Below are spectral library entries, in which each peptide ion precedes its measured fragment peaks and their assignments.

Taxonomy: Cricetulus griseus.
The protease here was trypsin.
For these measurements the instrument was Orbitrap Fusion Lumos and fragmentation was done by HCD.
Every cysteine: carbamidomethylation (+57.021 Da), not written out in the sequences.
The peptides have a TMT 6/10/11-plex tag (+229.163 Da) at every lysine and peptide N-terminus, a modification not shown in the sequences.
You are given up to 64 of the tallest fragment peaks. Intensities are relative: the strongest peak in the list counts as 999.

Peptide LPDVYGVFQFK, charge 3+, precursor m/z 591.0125
BEGIN PEAKS
1. 120.081 | 682 imm F
2. 136.076 | 500 imm Y
3. 159.092 | 33
4. 165.102 | 119
5. 173.150 | 35
6. 175.119 | 27
7. 178.262 | 151
8. 213.087 | 44 internal PD
9. 219.149 | 29
10. 221.092 | 36 internal YG
11. 230.170 | 563 tag ion
12. 231.113 | 60
13. 248.181 | 47
14. 259.108 | 41
15. 276.135 | 108 internal FQ
16. 312.156 | 37 internal PDV
17. 315.260 | 164 a(1)
18. 317.200 | 128
19. 329.239 | 39
20. 343.255 | 443 b(1)
21. 376.277 | 685 y(1)
22. 429.303 | 27
23. 437.747 | 37
24. 442.323 | 34
25. 443.300 | 74
26. 443.326 | 65
27. 444.329 | 69
28. 456.339 | 33
29. 473.328 | 36
30. 478.837 | 32
31. 484.272 | 39
32. 485.330 | 31
33. 492.835 | 42
34. 523.345 | 860 y(2)
35. 527.314 | 49
36. 549.874 | 35
37. 555.335 | 785 b(3)
38. 563.326 | 34
39. 563.403 | 31
40. 573.358 | 71
41. 574.341 | 109
42. 594.374 | 33
43. 626.408 | 57 a(4)
44. 633.392 | 38 y(3)-H2O
45. 634.377 | 280 y(3)-NH3
46. 644.898 | 27
47. 651.403 | 299 y(3)
48. 654.403 | 780 b(4)
49. 658.896 | 85
50. 700.420 | 72
51. 701.424 | 73
52. 740.495 | 45
53. 763.434 | 31
54. 771.457 | 67
55. 772.460 | 82
56. 781.446 | 27 y(4)-NH3
57. 789.471 | 54 a(5)
58. 798.472 | 283 y(4)
59. 817.467 | 242 b(5)
60. 846.493 | 39 a(6)
61. 874.488 | 999 b(6)
62. 945.562 | 144 a(7)
63. 954.561 | 41 y(6)
64. 973.557 | 191 b(7)
END PEAKS
Match probability: 99%

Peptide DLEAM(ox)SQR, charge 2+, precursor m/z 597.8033
BEGIN PEAKS
1. 158.093 | 21 y(1)-NH3
2. 175.119 | 78 y(1)
3. 178.257 | 29
4. 178.263 | 77
5. 216.098 | 17
6. 227.103 | 10
7. 229.130 | 14
8. 230.170 | 52 tag ion
9. 248.181 | 31
10. 269.125 | 18 y(4)^2
11. 273.213 | 14
12. 286.151 | 21 y(2)-NH3
13. 303.178 | 38 y(2)
14. 317.202 | 14 a(1)
15. 338.147 | 17
16. 345.198 | 79 b(1)
17. 356.157 | 19
18. 373.184 | 27 y(3)-NH3
19. 390.210 | 26 y(3)
20. 398.178 | 48
21. 430.286 | 23 a(2)
22. 445.216 | 17
23. 456.220 | 11
24. 458.281 | 41 b(2)
25. 473.246 | 12 y(4)-CH4SO
26. 501.323 | 16
27. 516.253 | 13
28. 522.786 | 55
29. 523.277 | 17
30. 543.791 | 51
31. 544.284 | 75 y(5)-CH4SO
32. 556.798 | 29
33. 559.329 | 39 a(3)
34. 565.804 | 999 prec-CH4SO^2
35. 587.324 | 134 b(3)
36. 588.798 | 13 prec-H2O^2
37. 590.291 | 42
38. 629.381 | 10
39. 630.366 | 19 a(4)
40. 658.361 | 134 b(4)
41. 673.326 | 15 y(6)-CH4SO
42. 732.409 | 10
43. 741.398 | 83 b(5)-CH4SO
44. 774.419 | 24
45. 786.410 | 99 y(7)-CH4SO
46. 800.434 | 15
47. 805.396 | 20 b(5)
48. 810.420 | 26
49. 828.430 | 33 b(6)-CH4SO
50. 845.457 | 12
51. 901.437 | 37
52. 955.451 | 12
53. 956.486 | 14 b(7)-CH4SO
54. 958.458 | 20
55. 972.474 | 27
56. 973.472 | 123
57. 975.483 | 98
58. 1039.479 | 11
59. 1040.470 | 13
END PEAKS
Match probability: 99%

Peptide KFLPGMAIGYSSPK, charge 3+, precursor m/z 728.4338
BEGIN PEAKS
1. 136.076 | 112 imm Y
2. 155.081 | 42 internal PG
3. 173.150 | 45
4. 178.258 | 210
5. 178.265 | 82
6. 193.097 | 41
7. 230.170 | 501 tag ion
8. 237.168 | 63 y(2)^2
9. 248.181 | 109
10. 270.108 | 41
11. 280.220 | 48
12. 286.122 | 71 internal PGM
13. 294.218 | 89 b(1)^2
14. 353.755 | 175
15. 357.160 | 65 internal PGMA
16. 367.752 | 224 b(2)^2
17. 373.260 | 45
18. 376.276 | 215 y(1)
19. 410.296 | 242
20. 424.293 | 429 b(3)^2
21. 457.813 | 49
22. 458.314 | 60
23. 473.328 | 999 y(2)
24. 487.334 | 43
25. 500.322 | 130
26. 500.823 | 219
27. 501.331 | 521 b(5)^2
28. 549.349 | 59
29. 552.854 | 374
30. 560.360 | 190 y(3)
31. 566.851 | 601 b(6)^2
32. 587.428 | 139 b(1)
33. 588.372 | 92
34. 600.872 | 112
35. 602.370 | 611 b(7)^2
36. 614.869 | 134
37. 644.914 | 43
38. 647.392 | 341 y(4)
39. 649.381 | 56
40. 657.893 | 52
41. 658.912 | 89 b(8)^2
42. 663.382 | 42
43. 663.886 | 65
44. 671.891 | 342
45. 674.319 | 44
46. 687.422 | 175 b(9)^2
47. 720.907 | 44
48. 734.496 | 195 b(2)
49. 745.356 | 54
50. 802.378 | 50
51. 810.456 | 126 y(5)
52. 819.585 | 84 a(3)
53. 847.580 | 255 b(3)
54. 867.477 | 398 y(6)
55. 980.561 | 76 y(7)
56. 999.631 | 42
57. 1001.653 | 92 b(5)
58. 1013.584 | 44
59. 1014.587 | 46
60. 1071.479 | 140
61. 1104.697 | 59 a(6)
62. 1132.695 | 115 b(6)
63. 1203.732 | 109 b(7)
64. 1336.713 | 76 y(11)
END PEAKS
Match probability: 99%

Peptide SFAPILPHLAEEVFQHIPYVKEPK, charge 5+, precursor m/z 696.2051
BEGIN PEAKS
1. 120.081 | 86 imm F
2. 166.061 | 21
3. 178.263 | 54
4. 207.124 | 48 internal PH-CO
5. 223.156 | 58 internal HL-CO
6. 230.170 | 104 tag ion
7. 233.129 | 21 internal PY-CO
8. 235.119 | 121 internal PH
9. 248.181 | 20
10. 251.150 | 36 internal HL
11. 261.124 | 24 internal PY
12. 276.135 | 20 internal FQ
13. 316.684 | 34
14. 348.204 | 25 internal LPH
15. 376.276 | 32 y(1)
16. 464.271 | 36 b(2)
17. 473.329 | 189 y(2)
18. 480.319 | 42 y(4)^2
19. 529.854 | 56 y(5)^2
20. 532.827 | 19
21. 535.309 | 249 b(3)
22. 546.825 | 96 b(8)^2
23. 548.284 | 20 internal PHLAE
24. 602.372 | 37 y(3)
25. 603.367 | 68 b(9)^2
26. 611.385 | 65 y(6)^2
27. 632.361 | 37 b(4)
28. 638.885 | 65 b(10)^2
29. 639.387 | 67 b(10)^2 M+1
30. 659.410 | 44
31. 659.911 | 999 y(7)^2
32. 677.326 | 42 internal PHLAEE
33. 703.406 | 83 b(11)^2
34. 703.908 | 96 b(11)^2 M+1
35. 716.453 | 86 y(8)^2
36. 717.451 | 114 a(5)
37. 745.445 | 276 b(5)
38. 754.431 | 25
39. 767.928 | 266 b(12)^2
40. 768.429 | 289 b(12)^2 M+1
41. 776.394 | 35
42. 785.484 | 21
43. 803.464 | 24
44. 803.966 | 35
45. 817.462 | 186 b(13)^2
46. 817.963 | 208 b(13)^2 M+1
47. 830.535 | 33 a(6)
48. 846.493 | 96 internal PYVKE
49. 858.529 | 287 b(6)
50. 877.501 | 23
51. 890.997 | 59 b(14)^2
52. 891.498 | 90 b(14)^2 M+1
53. 899.510 | 22
54. 900.011 | 35
55. 923.462 | 25
56. 954.469 | 31
57. 955.025 | 53 b(15)^2
58. 955.528 | 80 b(15)^2 M+1
59. 959.631 | 28 y(4)
60. 1051.522 | 50
61. 1160.688 | 26
62. 1161.691 | 78
63. 1164.696 | 97
64. 1318.814 | 87 y(7)
END PEAKS
Match probability: 99%

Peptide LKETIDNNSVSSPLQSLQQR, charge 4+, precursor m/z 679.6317
BEGIN PEAKS
1. 120.081 | 200
2. 136.076 | 92
3. 175.119 | 239 y(1)
4. 178.261 | 572
5. 183.149 | 224 internal PL-CO
6. 211.144 | 109 internal PL
7. 230.170 | 999 tag ion
8. 248.181 | 506
9. 300.119 | 119
10. 315.259 | 83 a(1)
11. 339.203 | 127 internal PLQ
12. 343.255 | 165 b(1)
13. 376.276 | 563
14. 388.240 | 93
15. 415.281 | 185 b(3)^2
16. 431.236 | 126 y(3)
17. 465.805 | 367 b(4)^2
18. 472.297 | 99
19. 473.328 | 118
20. 480.270 | 159
21. 485.278 | 84 y(8)^2
22. 485.946 | 90
23. 489.360 | 283
24. 508.350 | 136
25. 522.347 | 282 b(5)^2
26. 536.308 | 165
27. 544.320 | 148 y(4)
28. 571.340 | 142
29. 579.861 | 921 b(6)^2
30. 588.428 | 123
31. 607.343 | 158
32. 631.353 | 489 y(5)
33. 636.882 | 842 b(7)^2
34. 671.392 | 99
35. 684.425 | 94
36. 685.390 | 97 b(8)-NH3^2
37. 693.903 | 731 b(8)^2
38. 697.408 | 280
39. 723.421 | 234
40. 725.488 | 82
41. 728.414 | 505 b(9)-H2O^2
42. 737.419 | 626 b(9)^2
43. 742.385 | 156 y(6)-NH3
44. 759.411 | 609 y(6)
45. 786.955 | 93 b(10)^2
46. 811.473 | 113
47. 821.464 | 165 b(11)-H2O^2
48. 823.459 | 125
49. 828.478 | 155
50. 872.495 | 280 y(7)
51. 881.530 | 122
52. 928.547 | 108
53. 940.549 | 115
54. 942.554 | 132
55. 969.547 | 722 y(8)
56. 1016.534 | 96
57. 1056.579 | 168 y(9)
58. 1143.611 | 629 y(10)
59. 1199.645 | 97
60. 1200.645 | 118
61. 1201.647 | 185
62. 1203.653 | 131
63. 1204.654 | 180
64. 1227.660 | 194
END PEAKS
Match probability: 99%